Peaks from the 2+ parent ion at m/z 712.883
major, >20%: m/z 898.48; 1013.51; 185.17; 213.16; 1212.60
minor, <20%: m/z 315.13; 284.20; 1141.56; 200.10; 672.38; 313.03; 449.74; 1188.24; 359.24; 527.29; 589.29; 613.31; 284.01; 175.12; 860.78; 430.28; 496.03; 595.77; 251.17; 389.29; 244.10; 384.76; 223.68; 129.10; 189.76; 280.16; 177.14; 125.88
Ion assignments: y1 (175.12) | a2 (185.17) | internal AQ (200.10) | b2 (213.16) | internal QD (244.10) | b3 (284.20) | internal AQD (315.13) | y3 (359.24) | y4 (430.28) | y8 2+ (449.74) | b5 (527.29) | y6 (672.38) | y8 (898.48) | y9 (1013.51) | y10 (1141.56) | y11 (1212.60)
Potential peptides:
1) VLAQDPENQALAR (99%)
Modifications: none | Bond coverage: 8 of 12 | Protein match: Ribonuclease P protein subunit p21 (RPP21, Q9H633) | Residues: 24-36

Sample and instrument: Organism(s): Homo sapiens. The technique used to fragment the peptides was HCD.